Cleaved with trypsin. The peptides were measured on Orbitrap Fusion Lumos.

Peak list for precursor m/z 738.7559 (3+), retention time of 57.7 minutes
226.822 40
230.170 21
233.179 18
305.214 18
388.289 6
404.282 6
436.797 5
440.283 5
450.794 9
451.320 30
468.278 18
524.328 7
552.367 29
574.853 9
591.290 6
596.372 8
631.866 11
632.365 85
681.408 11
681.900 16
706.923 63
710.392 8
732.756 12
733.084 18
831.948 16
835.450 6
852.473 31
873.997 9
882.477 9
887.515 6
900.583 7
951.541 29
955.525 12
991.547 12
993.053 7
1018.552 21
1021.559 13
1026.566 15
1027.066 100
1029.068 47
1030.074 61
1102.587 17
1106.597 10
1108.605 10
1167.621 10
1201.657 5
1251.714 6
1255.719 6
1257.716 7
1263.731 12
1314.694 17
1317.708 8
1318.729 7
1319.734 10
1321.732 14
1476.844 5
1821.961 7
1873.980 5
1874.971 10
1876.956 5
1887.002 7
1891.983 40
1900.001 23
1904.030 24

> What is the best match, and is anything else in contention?
1. (tmtpro)-YK(tmtpro)FTDVNGETK(tmtpro) (almost certain, 99%)

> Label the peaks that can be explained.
[(305.214, "whole tag"), (440.283, "a1"), (450.794, "b2^2"), (451.320, "y1"), (468.278, "b1"), (524.328, "b3^2"), (552.367, "y2"), (574.853, "b4^2"), (632.365, "b5^2"), (681.408, "y3"), (681.900, "b6^2"), (732.756, "precursor-H2O^3"), (733.084, "precursor-NH3^3"), (831.948, "b9^2"), (835.450, "y5-NH3"), (852.473, "y5"), (873.997, "y10^2"), (882.477, "b10^2"), (900.583, "b2"), (951.541, "y6"), (1167.621, "y8"), (1263.731, "b5"), (1314.694, "y9"), (1476.844, "b7")]